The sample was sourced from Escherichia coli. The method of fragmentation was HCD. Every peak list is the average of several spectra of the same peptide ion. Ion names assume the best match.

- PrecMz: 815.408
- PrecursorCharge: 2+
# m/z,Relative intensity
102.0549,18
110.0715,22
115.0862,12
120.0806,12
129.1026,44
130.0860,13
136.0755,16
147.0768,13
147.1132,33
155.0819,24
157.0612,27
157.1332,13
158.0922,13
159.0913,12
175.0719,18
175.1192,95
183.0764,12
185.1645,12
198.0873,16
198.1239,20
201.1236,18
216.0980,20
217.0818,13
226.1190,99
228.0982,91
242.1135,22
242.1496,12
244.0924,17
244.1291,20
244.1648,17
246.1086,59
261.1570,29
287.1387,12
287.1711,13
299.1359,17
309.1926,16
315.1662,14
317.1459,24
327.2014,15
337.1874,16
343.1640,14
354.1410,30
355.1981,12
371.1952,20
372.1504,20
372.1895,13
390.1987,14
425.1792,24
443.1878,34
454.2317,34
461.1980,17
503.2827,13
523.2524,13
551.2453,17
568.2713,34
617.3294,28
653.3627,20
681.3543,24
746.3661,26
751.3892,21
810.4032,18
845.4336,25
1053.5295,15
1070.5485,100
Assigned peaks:
imm. E 102.05
y1-H2O 129.10
y1-NH3 130.09
a2 147.08
y1 147.11
b2-H2O 157.06
b2 175.07
int ASG-H2O 198.09
int ASG 216.10
b3-H2O 228.10
y2-NH3 244.13
b3 246.11
y2 261.16
int AASG 287.14
b4-H2O 299.14
int ASGV 315.17
b4 317.15
int VEN 343.16
y3-H2O 372.19
y3 390.20
b6-H2O 443.19
int PQVE 454.23
b6 461.20
y4 503.28
int PQVEN 568.27
y5 617.33
int PQVENL 681.35
y6 746.37
y7 845.43
y9-NH3 1053.53
y9 1070.55
First choice: SSAASGVPQVENLENK
Reliability: 99%
Lower-ranked matches: none found
PTMs: none; Matched intensity: 55%; Backbone bonds with an ion: 12 of 15; Protein match: Argininosuccinate synthase (argG, P0A6E4); Location: 430-445; Order not fixed by the main ion series: S5-G6, P8-Q9